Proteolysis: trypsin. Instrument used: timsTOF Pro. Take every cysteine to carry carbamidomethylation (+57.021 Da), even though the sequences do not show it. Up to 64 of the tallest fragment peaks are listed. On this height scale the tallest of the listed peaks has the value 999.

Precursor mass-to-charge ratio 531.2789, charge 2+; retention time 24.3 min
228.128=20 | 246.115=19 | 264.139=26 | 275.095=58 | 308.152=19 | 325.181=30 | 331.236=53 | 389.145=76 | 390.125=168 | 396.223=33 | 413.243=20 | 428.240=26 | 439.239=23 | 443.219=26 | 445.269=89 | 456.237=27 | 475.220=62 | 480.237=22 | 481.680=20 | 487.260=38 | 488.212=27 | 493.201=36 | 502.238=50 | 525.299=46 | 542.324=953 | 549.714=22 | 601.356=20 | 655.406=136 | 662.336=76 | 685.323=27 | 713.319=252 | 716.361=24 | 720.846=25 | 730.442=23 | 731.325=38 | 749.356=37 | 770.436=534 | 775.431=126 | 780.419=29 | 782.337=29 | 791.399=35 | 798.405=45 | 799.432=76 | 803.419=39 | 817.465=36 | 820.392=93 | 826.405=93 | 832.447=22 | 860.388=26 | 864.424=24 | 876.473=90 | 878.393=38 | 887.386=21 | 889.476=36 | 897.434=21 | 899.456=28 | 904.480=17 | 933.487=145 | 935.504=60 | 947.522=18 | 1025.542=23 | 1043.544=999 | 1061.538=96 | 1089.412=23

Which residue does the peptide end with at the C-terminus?
The residue is lysine (K).

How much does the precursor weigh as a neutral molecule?
Applying (m/z − 1.00728) × 2 yields 1060.543 Da.

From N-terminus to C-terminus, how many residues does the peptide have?
It contains 9 residues.

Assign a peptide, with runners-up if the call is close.
QYDLPNIAK, 99%

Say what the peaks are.
y3 331.236
y4 445.269
y5 542.324
y6 655.406
y7 770.436
y8 933.487
b6 731.325
y4-NH3 428.240
y5-NH3 525.299
b2-NH3 275.095
b3-H2O 389.145
b3-NH3 390.125
b4-H2O 502.238
b6-H2O 713.319
b7-H2O 826.405
b8-H2O 897.434
a2 264.139
LPN internal 325.181

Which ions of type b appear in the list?
b6.